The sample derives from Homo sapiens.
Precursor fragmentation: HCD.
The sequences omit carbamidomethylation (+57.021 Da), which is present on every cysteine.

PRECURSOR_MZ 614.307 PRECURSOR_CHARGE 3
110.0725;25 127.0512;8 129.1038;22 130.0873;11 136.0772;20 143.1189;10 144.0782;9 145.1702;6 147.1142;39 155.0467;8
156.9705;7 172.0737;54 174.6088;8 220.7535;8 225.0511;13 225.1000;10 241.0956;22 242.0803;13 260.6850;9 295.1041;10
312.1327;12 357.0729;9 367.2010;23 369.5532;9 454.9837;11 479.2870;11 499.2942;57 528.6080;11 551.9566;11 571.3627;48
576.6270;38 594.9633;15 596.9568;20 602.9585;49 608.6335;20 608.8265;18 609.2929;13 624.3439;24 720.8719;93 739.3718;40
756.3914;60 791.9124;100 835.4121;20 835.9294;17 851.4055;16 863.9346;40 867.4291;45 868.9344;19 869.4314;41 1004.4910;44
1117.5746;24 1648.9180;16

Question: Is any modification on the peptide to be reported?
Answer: No reportable modification.

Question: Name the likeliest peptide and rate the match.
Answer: NGSAASHVLHQDSGLGYK
Posterior probability: 99%
Other candidates: none found

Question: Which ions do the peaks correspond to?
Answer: y15++ = 791.9124, y13++ = 720.8719, y14++ = 756.3914, b2+ = 172.0737, y8+ = 867.4291, y9+ = 1004.4910, y7+ = 739.3718, y17++ = 863.9346, y1+ = 147.1142, imm(H) = 110.0725, y10+ = 1117.5746, y6+ = 624.3439, y3+ = 367.2010, b3-H2O+ = 241.0956, y1-H2O+ = 129.1038, imm(Y) = 136.0772, precursor-NH3+++ = 608.6335, y11++ = 608.8265, b3-NH3+ = 242.0803, b12++ = 609.2929, b4-H2O+ = 312.1327, y1-NH3+ = 130.0873, internal-SH = 225.1000, a2+ = 144.0782, b2-NH3+ = 155.0467